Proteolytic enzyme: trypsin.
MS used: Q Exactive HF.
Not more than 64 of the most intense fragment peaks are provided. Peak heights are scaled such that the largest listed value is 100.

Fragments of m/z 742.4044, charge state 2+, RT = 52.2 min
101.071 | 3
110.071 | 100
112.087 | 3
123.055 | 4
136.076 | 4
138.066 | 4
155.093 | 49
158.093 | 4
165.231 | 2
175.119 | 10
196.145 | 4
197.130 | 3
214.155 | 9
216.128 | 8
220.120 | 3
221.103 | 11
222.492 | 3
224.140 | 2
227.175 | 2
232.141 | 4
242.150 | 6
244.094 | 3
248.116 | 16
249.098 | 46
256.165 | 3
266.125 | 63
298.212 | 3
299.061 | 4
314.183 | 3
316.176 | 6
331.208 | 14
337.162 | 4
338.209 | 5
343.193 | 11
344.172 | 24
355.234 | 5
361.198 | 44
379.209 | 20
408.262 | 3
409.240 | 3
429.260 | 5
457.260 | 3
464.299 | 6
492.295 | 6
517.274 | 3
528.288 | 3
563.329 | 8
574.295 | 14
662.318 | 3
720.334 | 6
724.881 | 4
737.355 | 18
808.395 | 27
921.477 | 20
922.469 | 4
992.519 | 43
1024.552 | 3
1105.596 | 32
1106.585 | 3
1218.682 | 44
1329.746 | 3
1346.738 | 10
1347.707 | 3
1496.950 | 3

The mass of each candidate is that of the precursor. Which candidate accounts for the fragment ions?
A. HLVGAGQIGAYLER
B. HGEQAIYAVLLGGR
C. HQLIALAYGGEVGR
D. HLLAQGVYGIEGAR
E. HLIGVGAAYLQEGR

Option C. Tally of matched b and y ions: 2 for A, 3 for B, 17 for C, 4 for D and 3 for E.

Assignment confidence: 99%
Ions assigned:
175.119: y1
232.141: y2
331.208: y3
517.274: y5
574.295: y6
737.355: y7
808.395: y8
921.477: y9
992.519: y10
1105.596: y11
1218.682: y12
1346.738: y13
266.125: b2
379.209: b3
492.295: b4
563.329: b5
1024.552: b10
158.093: y1-NH3
314.183: y3-NH3
720.334: y7-NH3
248.116: b2-H2O
249.098: b2-NH3
361.198: b3-H2O
464.299: a4
214.155: int QL-CO
227.175: int LI
242.150: int QL
244.094: int GGE
256.165: int ALA
298.212: int LIA
355.234: int QLI
101.071: imm(Q)
110.071: imm(H)
112.087: imm(R-NH3)
136.076: imm(Y)